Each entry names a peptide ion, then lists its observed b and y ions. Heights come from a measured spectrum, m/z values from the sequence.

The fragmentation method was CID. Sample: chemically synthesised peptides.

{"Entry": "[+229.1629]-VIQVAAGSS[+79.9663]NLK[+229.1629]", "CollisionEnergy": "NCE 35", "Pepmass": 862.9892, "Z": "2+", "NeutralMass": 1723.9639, "peakList": [[329.239,6,"b1"],[376.276,30,"y1"],[442.323,9,"b2"],[457.731,1,"y6 2+"],[489.360,8,"y2"],[570.381,13,"b3"],[578.302,1,"y9 2+"],[603.403,18,"y3"],[642.332,3,"y10 2+"],[669.450,25,"b4"],[698.874,6,"y11 2+"],[740.487,21,"b5"],[770.401,100,"y4"],[811.524,19,"b6"],[868.545,5,"b7"],[914.455,9,"y6"],[955.577,5,"b8"],[985.492,6,"y7"],[1056.529,10,"y8"],[1155.597,6,"y9"],[1236.619,4,"b10"],[1283.656,1,"y10"],[1349.703,6,"b11"],[1396.740,5,"y11"]]}

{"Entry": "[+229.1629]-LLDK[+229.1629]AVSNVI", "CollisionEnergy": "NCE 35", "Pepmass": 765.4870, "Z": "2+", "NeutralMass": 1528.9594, "peakList": [[343.254,7,"b1"],[456.338,5,"b2"],[500.334,21,"b5 2+"],[549.868,45,"b6 2+"],[571.365,49,"b3"],[593.384,19,"b7 2+"],[602.351,3,"y6"],[650.405,99,"b8 2+"],[699.940,100,"b9 2+"],[928.623,3,"b4"],[959.609,36,"y7"],[999.660,4,"b5"],[1074.636,7,"y8"],[1098.729,6,"b6"],[1185.761,2,"b7"],[1187.720,8,"y9"],[1299.804,1,"b8"]]}

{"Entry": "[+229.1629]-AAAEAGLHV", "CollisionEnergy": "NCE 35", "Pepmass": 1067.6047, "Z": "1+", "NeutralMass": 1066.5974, "peakList": [[372.244,4,"b2"],[443.282,7,"b3"],[496.288,3,"y5"],[572.324,24,"b4"],[625.330,2,"y6"],[643.361,21,"b5"],[696.367,4,"y7"],[700.383,54,"b6"],[767.405,6,"y8"],[813.467,100,"b7"],[950.526,77,"b8"]]}

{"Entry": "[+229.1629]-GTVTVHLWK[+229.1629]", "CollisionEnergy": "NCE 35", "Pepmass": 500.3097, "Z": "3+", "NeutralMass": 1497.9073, "peakList": [[338.223,3,"y3 2+"],[376.276,22,"y1"],[406.753,23,"y4 2+"],[412.745,100,"b6 2+"],[456.287,4,"y5 2+"],[469.287,35,"b7 2+"],[487.308,5,"b3"],[562.355,78,"y2"],[588.355,7,"b4"],[675.439,34,"y3"],[687.424,45,"b5"],[812.498,2,"y4"],[824.483,4,"b6"]]}

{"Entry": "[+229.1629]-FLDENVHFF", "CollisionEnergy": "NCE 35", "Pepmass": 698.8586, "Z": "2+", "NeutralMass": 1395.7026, "peakList": [[313.155,5,"y2"],[377.239,1,"b1"],[450.214,14,"y3"],[490.323,2,"b2"],[542.785,100,"b7 2+"],[549.282,1,"y4"],[605.350,21,"b3"],[616.319,41,"b8 2+"],[663.325,2,"y5"],[734.392,5,"b4"],[792.367,8,"y6"],[848.435,22,"b5"],[947.504,91,"b6"],[1020.479,1,"y8"],[1084.562,8,"b7"]]}

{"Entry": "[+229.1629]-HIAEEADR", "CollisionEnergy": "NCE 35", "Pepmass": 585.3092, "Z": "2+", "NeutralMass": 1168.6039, "peakList": [[175.119,28,"y1"],[290.146,1,"y2"],[310.138,1,"y5 2+"],[340.700,4,"b4 2+"],[361.183,37,"y3"],[367.229,48,"b1"],[402.198,1,"y7 2+"],[405.221,11,"b5 2+"],[440.740,7,"b6 2+"],[480.313,39,"b2"],[490.226,51,"y4"],[498.253,47,"b7 2+"],[551.350,24,"b3"],[619.268,12,"y5"],[680.393,46,"b4"],[690.305,38,"y6"],[803.389,58,"y7"],[809.435,56,"b5"],[880.473,13,"b6"],[995.500,100,"b7"]]}

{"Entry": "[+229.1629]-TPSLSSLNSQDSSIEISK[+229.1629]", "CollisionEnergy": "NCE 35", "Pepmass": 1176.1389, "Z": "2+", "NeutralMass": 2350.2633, "peakList": [[331.218,3,"b1"],[376.276,9,"y1"],[463.308,26,"y2"],[515.303,6,"b3"],[576.392,29,"y3"],[628.387,13,"b4"],[661.854,2,"y10 2+"],[705.434,28,"y4"],[715.419,13,"b5"],[775.417,3,"y12 2+"],[802.451,14,"b6"],[818.518,11,"y5"],[862.449,1,"y14 2+"],[905.551,19,"y6"],[915.535,15,"b7"],[918.991,2,"y15 2+"],[962.507,2,"y16 2+"],[992.583,100,"y7"],[1011.034,34,"y17 2+"],[1029.578,28,"b8"],[1107.609,18,"y8"],[1116.610,10,"b9"],[1235.668,9,"y9"],[1244.668,8,"b10"],[1322.700,24,"y10"],[1359.695,66,"b11"],[1436.743,25,"y11"],[1446.727,7,"b12"],[1533.759,7,"b13"],[1549.827,8,"y12"],[1636.859,10,"y13"],[1646.844,7,"b14"],[1723.891,15,"y14"],[1775.886,15,"b15"],[1836.975,2,"y15"],[1888.970,11,"b16"],[1924.007,1,"y16"],[1976.002,6,"b17"]]}

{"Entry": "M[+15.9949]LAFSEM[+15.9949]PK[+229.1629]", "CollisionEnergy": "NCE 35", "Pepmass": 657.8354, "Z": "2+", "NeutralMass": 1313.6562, "peakList": [[261.127,20,"b2"],[332.164,24,"b3"],[375.207,3,"y4 2+"],[376.276,23,"y1"],[418.723,3,"y5 2+"],[473.328,100,"y2"],[479.232,13,"b4"],[492.257,7,"y6 2+"],[527.776,10,"y7 2+"],[566.264,8,"b5"],[584.318,3,"y8 2+"],[620.364,33,"y3"],[695.307,10,"b6"],[749.406,19,"y4"],[836.439,46,"y5"],[842.342,33,"b7"],[939.395,9,"b8"],[983.507,42,"y6"],[1054.544,15,"y7"]]}

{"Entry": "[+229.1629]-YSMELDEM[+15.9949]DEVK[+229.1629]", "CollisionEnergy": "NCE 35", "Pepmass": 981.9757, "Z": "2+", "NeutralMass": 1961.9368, "peakList": [[376.276,40,"y1"],[475.344,20,"y2"],[604.387,100,"y3"],[740.349,60,"b4"],[853.433,40,"b5"],[995.492,40,"y6"],[1097.502,40,"b7"],[1110.519,20,"y7"],[1223.603,20,"y8"],[1359.565,60,"b9"]]}

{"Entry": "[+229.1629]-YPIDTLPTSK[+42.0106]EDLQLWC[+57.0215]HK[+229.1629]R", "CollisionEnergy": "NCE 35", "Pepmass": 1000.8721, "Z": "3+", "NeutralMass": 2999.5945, "peakList": [[335.222,1,"y3 2+"],[393.234,24,"b1"],[415.237,4,"y4 2+"],[490.286,10,"b2"],[508.276,5,"y5 2+"],[532.377,6,"y2"],[564.819,5,"y6 2+"],[603.370,7,"b3"],[628.848,5,"y7 2+"],[669.436,6,"y3"],[685.390,43,"y8 2+"],[694.387,2,"b10 2+"],[718.397,39,"b4"],[742.903,9,"y9 2+"],[758.908,7,"b11 2+"],[807.425,20,"y10 2+"],[816.422,7,"b12 2+"],[819.445,17,"b5"],[829.466,13,"y4"],[872.964,6,"b13 2+"],[892.477,8,"y11 2+"],[932.529,32,"b6"],[935.993,14,"y12 2+"],[936.993,26,"b14 2+"],[986.517,10,"y13 2+"],[1015.546,18,"y5"],[1029.582,5,"b7"],[1035.044,27,"y14 2+"],[1086.575,5,"b16 2+"],[1091.586,12,"y15 2+"],[1128.630,14,"y6"],[1130.630,7,"b8"],[1142.109,74,"y16 2+"],[1166.590,3,"b17 2+"],[1199.623,14,"y17 2+"],[1217.661,5,"b9"],[1235.120,4,"b18 2+"],[1256.165,3,"y18 2+"],[1256.688,12,"y7"],[1304.691,100,"y19 2+"],[1369.772,17,"y8"],[1387.767,7,"b10"],[1413.749,14,"b19 2+"],[1484.799,3,"y9"],[1516.810,3,"b11"],[1613.842,4,"y10"],[1631.837,7,"b12"],[1744.921,1,"b13"],[1783.948,2,"y11"],[1872.979,1,"b14"]]}

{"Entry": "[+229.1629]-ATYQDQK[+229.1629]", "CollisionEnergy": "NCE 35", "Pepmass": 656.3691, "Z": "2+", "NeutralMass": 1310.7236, "peakList": [[301.207,8,"b1"],[374.214,3,"y4 2+"],[376.276,10,"y1"],[402.255,8,"b2"],[504.334,80,"y2"],[506.269,3,"y6 2+"],[565.318,10,"b3"],[619.361,11,"y3"],[693.377,7,"b4"],[747.420,10,"y4"],[808.404,100,"b5"],[910.483,10,"y5"],[936.462,9,"b6"],[1011.531,16,"y6"]]}

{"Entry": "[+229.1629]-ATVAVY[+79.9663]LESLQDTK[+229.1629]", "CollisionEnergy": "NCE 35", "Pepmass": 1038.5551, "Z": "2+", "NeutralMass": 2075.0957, "peakList": [[301.207,12,"b1"],[376.276,100,"y1"],[402.255,30,"b2"],[477.323,96,"y2"],[501.323,58,"b3"],[572.361,72,"b4"],[581.829,4,"y8 2+"],[592.350,28,"y3"],[671.429,58,"b5"],[703.344,12,"y9 2+"],[720.409,42,"y4"],[752.879,4,"y10 2+"],[788.397,10,"y11 2+"],[833.493,34,"y5"],[888.455,11,"y13 2+"],[914.459,42,"b6"],[920.525,86,"y6"],[1027.543,19,"b7"],[1049.568,28,"y7"],[1156.585,58,"b8"],[1162.652,39,"y8"],[1243.617,11,"b9"],[1356.701,7,"b10"],[1405.681,48,"y9"],[1484.760,23,"b11"],[1504.750,41,"y10"],[1575.787,83,"y11"],[1599.787,69,"b12"],[1674.855,17,"y12"],[1700.835,20,"b13"],[1775.903,15,"y13"]]}

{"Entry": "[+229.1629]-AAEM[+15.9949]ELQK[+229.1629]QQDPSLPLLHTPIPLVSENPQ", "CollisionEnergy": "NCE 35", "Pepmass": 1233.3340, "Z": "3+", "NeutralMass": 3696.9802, "peakList": [[372.244,1,"b2"],[501.287,2,"b3"],[574.247,2,"y5"],[673.315,2,"y6"],[688.386,3,"b8 2+"],[752.416,3,"b9 2+"],[777.365,2,"b5"],[786.399,1,"y7"],[816.445,5,"b10 2+"],[827.962,2,"y15 2+"],[873.958,100,"b11 2+"],[883.452,9,"y8"],[884.504,3,"y16 2+"],[890.449,4,"b6"],[922.485,1,"b12 2+"],[928.020,1,"y17 2+"],[966.001,4,"b13 2+"],[976.546,4,"y18 2+"],[996.536,1,"y9"],[1018.508,3,"b7"],[1022.543,8,"b14 2+"],[1034.060,3,"y19 2+"],[1071.069,6,"b15 2+"],[1093.589,11,"y10"],[1098.089,2,"y20 2+"],[1127.611,8,"b16 2+"],[1162.118,3,"y21 2+"],[1184.153,9,"b17 2+"],[1194.636,8,"y11"],[1252.683,5,"b18 2+"],[1303.207,7,"b19 2+"],[1331.695,6,"y12"],[1340.747,2,"y22 2+"],[1351.733,2,"b20 2+"],[1375.766,8,"b8"],[1404.776,1,"y23 2+"],[1408.275,17,"b21 2+"],[1444.779,2,"y13"],[1461.318,2,"y24 2+"],[1503.824,2,"b9"],[1513.344,4,"b23 2+"],[1525.840,2,"y25 2+"],[1557.864,1,"y14"],[1562.878,5,"b24 2+"],[1599.358,1,"y26 2+"],[1631.883,2,"b10"],[1654.916,8,"y15"],[1663.879,1,"y27 2+"],[1670.915,3,"b26 2+"],[1727.936,11,"b27 2+"],[1746.910,11,"b11"],[1952.085,20,"y18"]]}